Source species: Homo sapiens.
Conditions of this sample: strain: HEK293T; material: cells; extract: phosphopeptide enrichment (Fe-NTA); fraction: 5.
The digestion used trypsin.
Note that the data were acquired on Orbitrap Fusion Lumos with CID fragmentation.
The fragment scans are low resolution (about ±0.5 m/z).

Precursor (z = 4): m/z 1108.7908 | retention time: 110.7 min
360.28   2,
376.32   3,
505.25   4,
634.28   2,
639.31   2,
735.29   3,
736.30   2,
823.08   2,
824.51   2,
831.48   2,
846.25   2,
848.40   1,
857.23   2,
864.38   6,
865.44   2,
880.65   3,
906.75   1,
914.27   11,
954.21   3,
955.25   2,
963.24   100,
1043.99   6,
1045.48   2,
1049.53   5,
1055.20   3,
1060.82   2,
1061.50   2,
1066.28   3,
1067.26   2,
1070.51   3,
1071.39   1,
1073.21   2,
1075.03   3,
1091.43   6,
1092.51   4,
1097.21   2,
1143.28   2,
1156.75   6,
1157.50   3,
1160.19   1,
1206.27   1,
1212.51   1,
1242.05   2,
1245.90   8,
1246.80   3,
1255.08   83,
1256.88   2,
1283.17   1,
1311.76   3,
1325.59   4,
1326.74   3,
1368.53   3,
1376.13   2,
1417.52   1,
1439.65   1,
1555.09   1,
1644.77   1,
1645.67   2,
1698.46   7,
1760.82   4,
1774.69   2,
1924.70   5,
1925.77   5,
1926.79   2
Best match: [TMT6plex]-LNLS[Phospho]PSQYINEENLPVYPDEINSSDSINIETEEK[TMT6plex] - good / [TMT6plex]-LNLSPS[Phospho]QYINEENLPVYPDEINSSDSINIETEEK[TMT6plex] - speculative
PTMs: a TMT 6/10/11-plex tag on the N-terminus, phosphorylation on S4 and a TMT 6/10/11-plex tag on K34
Elemental formula: C184[13C]8H302N43[15N]2O72P
Theoretical neutral mass: 4431.1300 Da
Precursor mass error: +0.9 ppm
Explained intensity: 73%
Backbone bonds with an ion: 11 of 33
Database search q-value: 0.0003
Measured neutral mass: 4431.134 Da
Stretches of unproven order: L1-Q7, Y8-I9, N10-L14, P15-V16, P18-I27, N28-I29
Labelled peaks (first sequence):
360.28   2 [unassigned],
376.32   3 [y1],
505.25   4 [y2],
634.28   2 [y3],
639.31   2 [b4-H3PO4],
735.29   3 [y4],
736.30   2 [unassigned],
823.08   2 [unassigned],
824.51   2 [unassigned],
831.48   2 [unassigned],
846.25   2 [unassigned],
848.40   1 [unassigned],
857.23   2 [unassigned],
864.38   6 [y5],
865.44   2 [y5 13C],
880.65   3 [unassigned],
906.75   1 [unassigned],
914.27   11 [b14-H3PO4 2+],
954.21   3 [unassigned],
955.25   2 [unassigned],
963.24   100 [b14 2+],
1043.99   6 [unassigned],
1045.48   2 [unassigned],
1049.53   5 [b7],
1055.20   3 [unassigned],
1060.82   2 [unassigned],
1061.50   2 [unassigned],
1066.28   3 [unassigned],
1067.26   2 [unassigned],
1070.51   3 [unassigned],
1071.39   1 [unassigned],
1073.21   2 [unassigned],
1075.03   3 [y17 2+],
1091.43   6 [y7],
1092.51   4 [y7 13C],
1097.21   2 [unassigned],
1143.28   2 [unassigned],
1156.75   6 [y18 2+],
1157.50   3 [unassigned],
1160.19   1 [unassigned],
1206.27   1 [unassigned],
1212.51   1 [unassigned],
1242.05   2 [unassigned],
1245.90   8 [y20-H2O 2+ or y20-NH3 2+],
1246.80   3 [unassigned],
1255.08   83 [y20 2+],
1256.88   2 [unassigned],
1283.17   1 [unassigned],
1311.76   3 [unassigned],
1325.59   4 [b9],
1326.74   3 [b9 13C],
1368.53   3 [unassigned],
1376.13   2 [unassigned],
1417.52   1 [unassigned],
1439.65   1 [unassigned],
1555.09   1 [unassigned],
1644.77   1 [unassigned],
1645.67   2 [unassigned],
1698.46   7 [unassigned],
1760.82   4 [unassigned],
1774.69   2 [unassigned],
1924.70   5 [b14],
1925.77   5 [b14 13C],
1926.79   2 [unassigned]